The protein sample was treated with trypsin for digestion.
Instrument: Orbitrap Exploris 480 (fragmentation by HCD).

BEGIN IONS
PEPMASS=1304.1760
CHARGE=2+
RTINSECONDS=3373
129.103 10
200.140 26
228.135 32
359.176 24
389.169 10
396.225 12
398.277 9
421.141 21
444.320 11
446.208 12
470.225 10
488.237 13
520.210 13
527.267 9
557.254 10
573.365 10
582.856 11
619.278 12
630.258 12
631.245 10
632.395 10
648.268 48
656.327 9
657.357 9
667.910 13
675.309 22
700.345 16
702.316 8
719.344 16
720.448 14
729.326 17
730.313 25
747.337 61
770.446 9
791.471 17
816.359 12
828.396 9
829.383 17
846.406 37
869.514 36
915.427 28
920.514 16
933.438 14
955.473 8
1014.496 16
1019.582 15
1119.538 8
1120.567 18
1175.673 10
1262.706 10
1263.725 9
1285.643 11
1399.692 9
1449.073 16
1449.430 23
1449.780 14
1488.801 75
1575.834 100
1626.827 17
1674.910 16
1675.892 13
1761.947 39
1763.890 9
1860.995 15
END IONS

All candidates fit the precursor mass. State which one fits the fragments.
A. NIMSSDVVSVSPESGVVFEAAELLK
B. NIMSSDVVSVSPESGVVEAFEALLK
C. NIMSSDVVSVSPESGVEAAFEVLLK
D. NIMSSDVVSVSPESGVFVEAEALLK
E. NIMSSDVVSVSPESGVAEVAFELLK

Pick B, NIMSSDVVSVSPESGVVEAFEALLK. Count the b and y ions that match: 18 for A, 20 for B, 16 for C, 18 for D and 16 for E.

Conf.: very high
What each peak is: {"1575.834": "y15+", "1488.801": "y14+", "747.337": "b7+", "648.268": "b6+", "1761.947": "y17+", "846.406": "b8+", "228.135": "b2+", "915.427": "b9-H2O+", "200.140": "a2+", "730.313": "b7-NH3+", "359.176": "b3+", "421.141": "int. MSSD", "729.326": "b7-H2O+", "791.471": "y7+", "829.383": "b8-NH3+", "920.514": "y8+", "1014.496": "b10-H2O+", "1674.910": "y16+", "719.344": "a7+", "1019.582": "y9+", "1860.995": "y18+", "933.438": "b9+", "446.208": "b4+", "630.258": "b6-H2O+", "444.320": "y4+", "129.103": "y1-H2O+", "573.365": "y5+", "1262.706": "y12+", "389.169": "int. SSDV", "470.225": "int. PESGV", "631.245": "b6-NH3+", "1175.673": "y11+", "828.396": "b8-H2O+", "1119.538": "b11+"}